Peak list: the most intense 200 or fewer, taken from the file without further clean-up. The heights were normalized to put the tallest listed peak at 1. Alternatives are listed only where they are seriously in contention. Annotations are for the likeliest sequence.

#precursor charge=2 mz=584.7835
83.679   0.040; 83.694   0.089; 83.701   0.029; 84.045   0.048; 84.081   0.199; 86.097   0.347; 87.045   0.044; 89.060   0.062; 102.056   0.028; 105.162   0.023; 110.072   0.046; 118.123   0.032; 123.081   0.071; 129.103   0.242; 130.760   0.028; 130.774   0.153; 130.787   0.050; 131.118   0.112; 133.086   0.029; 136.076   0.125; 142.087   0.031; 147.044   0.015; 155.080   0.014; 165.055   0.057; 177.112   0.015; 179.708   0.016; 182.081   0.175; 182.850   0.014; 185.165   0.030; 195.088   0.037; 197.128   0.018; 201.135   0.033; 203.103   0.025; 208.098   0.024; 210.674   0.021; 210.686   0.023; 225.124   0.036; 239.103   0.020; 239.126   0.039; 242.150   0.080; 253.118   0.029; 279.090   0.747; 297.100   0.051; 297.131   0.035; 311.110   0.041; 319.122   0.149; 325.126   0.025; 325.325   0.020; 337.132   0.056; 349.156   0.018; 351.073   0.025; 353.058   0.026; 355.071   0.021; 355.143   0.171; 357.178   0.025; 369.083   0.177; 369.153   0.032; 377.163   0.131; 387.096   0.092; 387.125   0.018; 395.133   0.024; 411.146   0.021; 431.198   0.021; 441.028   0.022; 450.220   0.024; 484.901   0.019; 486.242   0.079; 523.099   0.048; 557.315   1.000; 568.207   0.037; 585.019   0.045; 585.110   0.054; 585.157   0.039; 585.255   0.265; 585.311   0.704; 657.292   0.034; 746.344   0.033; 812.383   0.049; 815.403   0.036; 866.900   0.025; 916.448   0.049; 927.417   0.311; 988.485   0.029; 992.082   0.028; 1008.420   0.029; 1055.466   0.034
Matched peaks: 182.081 = y(1) +Y, 253.118 = y(2) +A, 812.383 = y(7), 927.417 = y(8) +D, 1055.466 = y(9) +Q, 242.150 = b(2) +LQ, 357.178 = b(3) +D, 815.403 = b(7), 916.448 = b(8) +T, 225.124 = b(2)-NH3, 84.045 = imm(Q-NH3), 86.097 = imm(L/I), 136.076 = imm(Y)
Top candidate: LQDSRTNTAY, probability 0.99
Mods: none
Monoisotopic mass: 1167.5520 Da
Precursor mass error: +0.4 ppm
Cleavages seen: 6 of 9
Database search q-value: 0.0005
From protein: Pleckstrin homology domain-containing family B member 2 (PLEKHB2, Q96CS7)
Residues the ladder does not order: S4-N7

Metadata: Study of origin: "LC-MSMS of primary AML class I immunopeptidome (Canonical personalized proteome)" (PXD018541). The biological material was derived from Homo sapiens. Recorded for this sample: material: leukemic blasts; clinical group: acute myeloid leukemia; extract: MHC class I peptides. The spectra come from peptides that were not subjected to protease digestion. Tandem mass spectra were obtained on Q Exactive HF.